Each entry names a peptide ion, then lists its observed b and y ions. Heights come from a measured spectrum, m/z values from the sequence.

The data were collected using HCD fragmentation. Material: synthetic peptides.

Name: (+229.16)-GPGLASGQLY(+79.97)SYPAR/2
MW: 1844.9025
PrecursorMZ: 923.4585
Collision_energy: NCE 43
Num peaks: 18
175.119 999 y(1)
246.156 90 y(2)
287.192 729 b(1)
343.209 749 y(3)
441.266 559 b(3)
506.272 210 y(4)
554.350 669 b(4)
593.304 200 y(5)
625.387 440 b(5)
712.419 270 b(6)
769.441 210 b(7)
897.499 689 b(8)
949.418 70 y(7)
1010.583 160 b(9)
1134.498 100 y(9)
1221.530 100 y(10)
1292.567 70 y(11)
1462.673 70 y(13)

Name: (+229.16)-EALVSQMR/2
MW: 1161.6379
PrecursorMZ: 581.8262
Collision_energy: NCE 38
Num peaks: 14
175.119 829 y(1)
306.159 100 y(2)
359.213 480 b(1)
430.250 440 b(2)
434.218 60 y(3)
521.250 160 y(4)
543.334 999 b(3)
620.318 160 y(5)
642.402 679 b(4)
729.434 330 b(5)
733.403 170 y(6)
804.440 470 y(7)
857.493 270 b(6)
988.534 120 b(7)

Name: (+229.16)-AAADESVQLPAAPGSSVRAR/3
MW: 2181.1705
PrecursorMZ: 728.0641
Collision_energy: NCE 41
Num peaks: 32
175.119 150 y(1)
246.156 70 y(2)
301.207 160 b(1)
338.198 10 y(6)^2+
366.709 10 y(7)^2+
372.244 180 b(2)
402.257 20 y(3)
415.236 360 y(8)^2+
443.282 220 b(3)
450.754 130 y(9)^2+
486.273 30 y(10)^2+
501.326 10 y(4)
534.799 370 y(11)^2+
558.308 639 b(4)
588.358 20 y(5)
591.341 60 y(12)^2+
655.370 60 y(13)^2+
675.390 20 y(6)
687.351 539 b(5)
732.411 50 y(7)
748.421 30 y(15)^2+
774.383 999 b(6)
812.942 30 y(16)^2+
829.464 300 y(8)
873.452 410 b(7)
900.501 50 y(9)
971.538 50 y(10)
1001.510 320 b(8)
1068.591 260 y(11)
1114.594 50 b(9)
1181.675 30 y(12)
1309.734 10 y(13)

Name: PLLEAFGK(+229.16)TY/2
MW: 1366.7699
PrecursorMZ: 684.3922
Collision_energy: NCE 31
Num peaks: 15
182.081 460 y(1)
211.144 759 b(2)
324.228 280 b(3)
422.742 30 y(5)^2+
453.271 220 b(4)
524.308 170 b(5)
543.331 60 b(8)^2+
640.387 110 y(3)
671.376 70 b(6)
697.408 789 y(4)
844.477 999 y(5)
915.514 869 y(6)
1044.556 799 y(7)
1157.640 749 y(8)
1270.724 130 y(9)

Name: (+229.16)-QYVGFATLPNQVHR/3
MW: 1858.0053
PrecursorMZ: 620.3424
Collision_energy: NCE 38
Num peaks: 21
120.081 500 immonium F
175.119 190 y(1)
312.178 90 y(2)
327.178 20 y(5)^2+
358.229 160 b(1)
375.704 250 y(6)^2+
411.246 80 y(3)
432.246 20 y(7)^2+
521.292 260 b(2)
539.305 80 y(4)
620.361 270 b(3)
653.348 150 y(5)
677.382 649 b(4)
750.401 999 y(6)
751.399 370 y(13)^2+
824.450 290 b(5)
863.485 80 y(7)
895.488 160 b(6)
964.532 70 y(8)
996.535 110 b(7)
1035.569 20 y(9)

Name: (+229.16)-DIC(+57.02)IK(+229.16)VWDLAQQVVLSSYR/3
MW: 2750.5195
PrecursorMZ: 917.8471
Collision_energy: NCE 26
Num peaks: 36
175.119 90 y(1)
338.182 20 y(2)
345.197 120 b(1)
425.214 40 y(3)
458.281 60 b(2)
512.246 80 y(4)
544.831 170 b(5)^2+
594.365 260 b(6)^2+
618.312 30 b(3)
625.330 100 y(5)
687.404 190 b(7)^2+
724.399 110 y(6)
731.396 30 b(4)
744.918 999 b(8)^2+
801.460 240 b(9)^2+
823.467 110 y(7)
836.978 260 b(10)^2+
901.008 180 b(11)^2+
951.526 150 y(8)
965.037 230 b(12)^2+
1011.073 50 y(15)^2+
1014.571 170 b(13)^2+
1064.105 150 b(14)^2+
1067.615 20 y(16)^2+
1079.584 140 y(9)
1120.647 70 b(15)^2+
1147.630 70 y(17)^2+
1150.621 150 y(10)
1164.163 20 b(16)^2+
1187.722 20 b(6)
1204.172 90 y(18)^2+
1263.706 340 y(11)
1289.211 40 b(18)^2+
1378.733 110 y(12)
1564.812 80 y(13)
1663.880 30 y(14)

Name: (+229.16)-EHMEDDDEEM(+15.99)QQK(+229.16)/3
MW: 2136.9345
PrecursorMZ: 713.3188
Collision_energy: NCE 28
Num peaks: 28
248.639 60 b(2)^2+
314.160 80 b(3)^2+
316.700 20 y(3)^2+
359.213 170 b(1)
376.276 979 y(1)
378.681 180 b(4)^2+
390.218 90 y(4)^2+
436.195 220 b(5)^2+
493.708 320 b(6)^2+
496.272 589 b(2)
504.334 769 y(2)
551.221 999 b(7)^2+
615.743 490 b(8)^2+
627.312 270 b(3)
632.393 529 y(3)
680.264 350 b(9)^2+
753.782 110 b(10)^2+
756.355 190 b(4)
779.428 140 y(4)
817.811 30 b(11)^2+
871.382 200 b(5)
908.471 50 y(5)
986.409 230 b(6)
1037.513 30 y(6)
1101.436 500 b(7)
1230.478 270 b(8)
1359.521 240 b(9)
1506.556 30 b(10)

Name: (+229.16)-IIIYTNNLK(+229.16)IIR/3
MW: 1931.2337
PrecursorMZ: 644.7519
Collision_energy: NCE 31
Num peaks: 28
175.119 699 y(1)
288.203 60 y(2)
343.254 529 b(1)
379.776 40 y(4)^2+
401.287 60 y(3)
436.318 60 y(5)^2+
456.338 270 b(2)
493.340 60 y(6)^2+
550.361 60 y(7)^2+
569.422 280 b(3)
600.885 90 y(8)^2+
682.417 230 y(9)^2+
732.486 180 b(4)
738.959 410 y(10)^2+
758.545 50 y(4)
766.484 380 b(9)^2+
795.501 999 y(11)^2+
823.026 420 b(10)^2+
871.629 30 y(5)
879.568 619 b(11)^2+
947.576 80 b(6)
985.672 30 y(6)
1061.619 60 b(7)
1099.715 50 y(7)
1174.703 20 b(8)
1200.763 70 y(8)
1363.826 80 y(9)
1476.910 30 y(10)

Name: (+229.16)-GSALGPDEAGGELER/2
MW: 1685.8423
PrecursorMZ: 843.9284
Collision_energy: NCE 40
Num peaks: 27
175.119 879 y(1)
287.192 250 b(1)
304.162 90 y(2)
374.224 609 b(2)
445.261 999 b(3)
546.288 40 y(4)
558.345 669 b(4)
565.260 20 y(11)^2+
603.310 70 y(5)
615.366 519 b(5)
660.331 130 y(6)
712.419 10 b(6)
731.368 400 y(7)
827.446 420 b(7)
860.411 679 y(8)
956.489 170 b(8)
975.438 50 y(9)
1027.526 60 b(9)
1072.491 130 y(10)
1084.547 40 b(10)
1129.512 260 y(11)
1141.569 60 b(11)
1242.596 140 y(12)
1270.611 80 b(12)
1313.633 50 y(13)
1383.695 10 b(13)
1400.665 40 y(14)

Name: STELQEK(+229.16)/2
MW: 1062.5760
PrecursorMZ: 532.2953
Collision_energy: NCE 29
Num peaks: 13
189.087 140 b(2)
318.130 490 b(3)
373.734 120 y(4)^2+
376.276 500 y(1)
431.214 150 b(4)
438.255 10 y(5)^2+
488.779 20 y(6)^2+
505.318 949 y(2)
559.272 50 b(5)
633.377 999 y(3)
688.315 20 b(6)
746.461 410 y(4)
875.504 140 y(5)

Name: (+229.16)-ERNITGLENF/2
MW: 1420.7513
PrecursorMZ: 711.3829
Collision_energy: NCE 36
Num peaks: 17
166.086 220 y(1)
280.129 150 y(2)
359.213 80 b(1)
409.172 20 y(3)
422.248 100 b(5)^2+
450.759 400 b(6)^2+
507.301 430 b(7)^2+
515.314 80 b(2)
571.822 999 b(8)^2+
628.843 509 b(9)^2+
742.441 50 b(4)
843.489 70 b(5)
900.510 300 b(6)
1013.594 200 b(7)
1063.553 70 y(9)
1142.637 280 b(8)
1256.680 70 b(9)

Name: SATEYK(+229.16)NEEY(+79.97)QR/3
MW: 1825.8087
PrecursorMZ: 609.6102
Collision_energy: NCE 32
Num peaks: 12
159.076 330 b(2)
175.119 290 y(1)
260.124 160 b(3)
546.207 220 y(3)
638.300 809 y(7)^2+
675.250 390 y(4)
719.832 999 y(8)^2+
784.353 240 y(9)^2+
804.292 140 y(5)
826.856 110 b(11)^2+
834.877 629 y(10)^2+
918.335 470 y(6)

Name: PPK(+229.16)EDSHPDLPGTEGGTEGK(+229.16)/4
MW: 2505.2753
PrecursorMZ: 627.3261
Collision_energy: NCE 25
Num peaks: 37
281.674 33 y(3)^2+
332.197 117 y(4)^2+
360.708 33 y(5)^2+
376.276 100 y(1)
389.219 50 y(6)^2+
398.724 33 b(5)^2+
433.297 999 y(2)
449.237 50 b(10)^3+
453.740 33 y(7)^2+
481.587 33 b(11)^3+
500.595 17 b(12)^3+
510.769 117 b(7)^2+
534.277 83 b(13)^3+
562.340 483 y(3)
577.291 200 b(14)^3+
581.301 67 y(10)^2+
596.298 200 b(15)^3+
609.297 117 y(16)^3+
615.306 266 b(16)^3+
616.809 100 b(9)^2+
648.988 250 b(17)^3+
663.387 133 y(4)
673.351 383 b(10)^2+
692.002 183 b(18)^3+
711.010 50 b(19)^3+
720.409 83 y(5)
721.878 17 b(11)^2+
750.388 83 b(12)^2+
777.430 166 y(6)
796.440 33 b(5)
800.912 150 b(13)^2+
865.433 400 b(14)^2+
893.944 183 b(15)^2+
906.473 17 y(7)
913.442 17 y(16)^2+
922.455 283 b(16)^2+
972.979 83 b(17)^2+